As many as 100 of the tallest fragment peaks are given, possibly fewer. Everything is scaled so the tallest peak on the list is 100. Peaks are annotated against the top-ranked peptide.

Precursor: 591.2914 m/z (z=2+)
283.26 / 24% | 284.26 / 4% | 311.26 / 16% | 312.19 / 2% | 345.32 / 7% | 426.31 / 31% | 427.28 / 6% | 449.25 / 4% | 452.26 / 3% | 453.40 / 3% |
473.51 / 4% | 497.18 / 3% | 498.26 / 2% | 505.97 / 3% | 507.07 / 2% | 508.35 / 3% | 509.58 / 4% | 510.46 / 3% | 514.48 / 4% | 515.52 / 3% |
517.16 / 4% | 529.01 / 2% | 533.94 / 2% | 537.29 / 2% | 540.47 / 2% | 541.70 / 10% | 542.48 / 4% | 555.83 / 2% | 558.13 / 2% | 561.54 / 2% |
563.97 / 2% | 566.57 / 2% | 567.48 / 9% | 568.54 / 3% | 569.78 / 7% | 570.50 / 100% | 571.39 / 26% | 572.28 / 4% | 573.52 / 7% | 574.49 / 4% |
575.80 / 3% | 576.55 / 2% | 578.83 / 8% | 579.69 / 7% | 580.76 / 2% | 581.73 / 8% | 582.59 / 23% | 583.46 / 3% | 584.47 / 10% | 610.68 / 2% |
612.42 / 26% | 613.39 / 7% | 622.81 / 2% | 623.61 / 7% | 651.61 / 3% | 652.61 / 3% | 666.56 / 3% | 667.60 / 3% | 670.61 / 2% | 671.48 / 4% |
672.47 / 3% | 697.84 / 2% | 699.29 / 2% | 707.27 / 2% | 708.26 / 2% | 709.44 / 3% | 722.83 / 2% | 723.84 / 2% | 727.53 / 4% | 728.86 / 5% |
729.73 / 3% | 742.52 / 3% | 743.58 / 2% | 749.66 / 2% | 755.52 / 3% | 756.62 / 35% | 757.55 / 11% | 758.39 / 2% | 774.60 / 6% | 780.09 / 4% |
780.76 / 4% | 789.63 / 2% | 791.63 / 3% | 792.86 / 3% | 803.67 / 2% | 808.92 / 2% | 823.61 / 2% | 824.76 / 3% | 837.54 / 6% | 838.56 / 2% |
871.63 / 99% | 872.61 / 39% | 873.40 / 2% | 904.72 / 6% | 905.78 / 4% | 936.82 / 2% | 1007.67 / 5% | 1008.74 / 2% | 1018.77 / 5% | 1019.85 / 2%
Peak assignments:
ion	m/z
y3	345.32
y4	473.51
y5	570.50
y6	756.62
y7	871.63
b2	311.26
b3	426.31
b4	612.42
b5	709.44
b6	837.54
b8	1007.67
a2	283.26
a4	584.47
parent-H2O++	582.59
b3 isotope	427.28
y5 isotope	571.39
b4 isotope	613.39
y6 isotope	757.55
b6 isotope	838.56
y7 isotope	872.61
b8 isotope	1008.74
Shortlist:
* YFDWPQGLR, probability 0.99
Theoretical neutral mass: 1180.5665 Da | Error: +1.4 ppm | Share of listed intensity explained: 65% | Bond coverage: 6 of 8 | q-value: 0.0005

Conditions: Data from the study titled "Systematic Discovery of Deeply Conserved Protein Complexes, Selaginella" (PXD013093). Sample origin: Selaginella moellendorffii. Conditions of this sample: run type: fraction series; material: green tissue; extract: native protein extract, size exclusion chromatography; fraction: SEC fraction 23. Protein cleavage by trypsin. These spectra were measured on Orbitrap Fusion Lumos. Fragment masses are of low resolution, good to about 0.5 m/z.